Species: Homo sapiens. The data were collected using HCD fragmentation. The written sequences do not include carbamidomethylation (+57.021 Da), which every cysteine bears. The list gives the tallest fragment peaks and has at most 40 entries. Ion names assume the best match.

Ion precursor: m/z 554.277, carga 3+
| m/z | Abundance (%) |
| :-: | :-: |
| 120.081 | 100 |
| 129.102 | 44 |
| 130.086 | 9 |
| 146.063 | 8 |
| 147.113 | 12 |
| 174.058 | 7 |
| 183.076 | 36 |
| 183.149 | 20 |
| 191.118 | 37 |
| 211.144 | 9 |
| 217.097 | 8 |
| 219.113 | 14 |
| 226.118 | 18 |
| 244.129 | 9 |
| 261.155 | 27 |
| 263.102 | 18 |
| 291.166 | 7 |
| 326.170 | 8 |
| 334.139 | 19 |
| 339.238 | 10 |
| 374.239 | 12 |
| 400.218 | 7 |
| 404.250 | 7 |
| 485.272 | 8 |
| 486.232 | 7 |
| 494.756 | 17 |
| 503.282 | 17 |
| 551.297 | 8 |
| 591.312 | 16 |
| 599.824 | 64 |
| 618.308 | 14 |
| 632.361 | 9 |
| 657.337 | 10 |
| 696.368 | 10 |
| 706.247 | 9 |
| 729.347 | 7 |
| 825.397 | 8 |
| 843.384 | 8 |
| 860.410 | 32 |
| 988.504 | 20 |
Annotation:
| m/z | ion |
|---|---|
| 147.113 | y1 |
| 261.155 | y2 |
| 374.239 | y3 |
| 503.282 | y4 |
| 618.308 | y5 |
| 860.410 | y7 |
| 988.504 | y8 |
| 494.756 | y8^2 |
| 551.297 | y9^2 |
| 599.824 | y10^2 |
| 657.337 | y11^2 |
| 129.102 | y1-H2O |
| 130.086 | y1-NH3 |
| 244.129 | y2-NH3 |
| 485.272 | y4-H2O |
| 729.347 | y6-NH3 |
| 843.384 | y7-NH3 |
| 591.312 | y10-NH3^2 |
| 183.076 | b2-H2O |
| 183.149 | int. PL-CO |
| 191.118 | int. AF-CO |
| 211.144 | int. PL |
| 219.113 | int. AF |
| 263.102 | int. FD |
| 326.170 | int. DPL |
| 334.139 | int. AFD |
| 339.238 | int. PLK |
| 486.232 | int. KNQD |
| 696.368 | int. PLKNQD |
| 120.081 | imm. F |
Leading candidate: [Acetyl]-SAFDPLKNQDEINK
Probability correct: 0.99
Modifications: acetylation on the N-terminus
Elemental formula: C72H113N19O26
Order taken from the database: S1-F3, N8-Q9